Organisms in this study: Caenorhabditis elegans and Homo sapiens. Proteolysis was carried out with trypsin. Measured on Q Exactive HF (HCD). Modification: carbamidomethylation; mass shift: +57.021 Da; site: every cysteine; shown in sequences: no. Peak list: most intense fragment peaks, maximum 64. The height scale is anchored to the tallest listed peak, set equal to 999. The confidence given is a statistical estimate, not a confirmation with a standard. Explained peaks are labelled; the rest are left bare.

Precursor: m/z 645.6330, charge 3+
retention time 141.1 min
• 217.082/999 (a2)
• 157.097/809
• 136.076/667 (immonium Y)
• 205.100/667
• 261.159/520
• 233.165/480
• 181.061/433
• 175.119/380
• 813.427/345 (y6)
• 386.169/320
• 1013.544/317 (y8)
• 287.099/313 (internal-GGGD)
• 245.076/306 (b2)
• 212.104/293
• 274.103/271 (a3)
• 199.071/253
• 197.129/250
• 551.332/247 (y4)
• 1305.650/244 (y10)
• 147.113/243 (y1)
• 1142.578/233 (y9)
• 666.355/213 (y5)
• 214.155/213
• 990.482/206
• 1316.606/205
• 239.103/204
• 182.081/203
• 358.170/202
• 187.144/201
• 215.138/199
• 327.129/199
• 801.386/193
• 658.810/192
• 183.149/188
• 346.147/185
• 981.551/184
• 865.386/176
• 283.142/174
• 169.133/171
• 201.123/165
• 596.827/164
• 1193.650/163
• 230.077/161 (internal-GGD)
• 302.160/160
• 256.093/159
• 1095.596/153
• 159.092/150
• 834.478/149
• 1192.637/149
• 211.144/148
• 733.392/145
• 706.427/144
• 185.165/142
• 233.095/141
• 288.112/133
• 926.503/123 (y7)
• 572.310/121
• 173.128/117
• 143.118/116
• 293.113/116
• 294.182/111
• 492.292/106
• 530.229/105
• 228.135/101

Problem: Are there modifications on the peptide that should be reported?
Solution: Negative.

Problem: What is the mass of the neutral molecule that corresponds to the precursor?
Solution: Result 1933.877 Da; calc: (m/z − 1.00728) × 3.

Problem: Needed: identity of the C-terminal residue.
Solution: K, that is, lysine.

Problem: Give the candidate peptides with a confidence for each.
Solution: DEGGGDVYESIFDFTRK, 99%

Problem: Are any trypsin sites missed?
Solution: No cut occurred after R16, so the count is 1.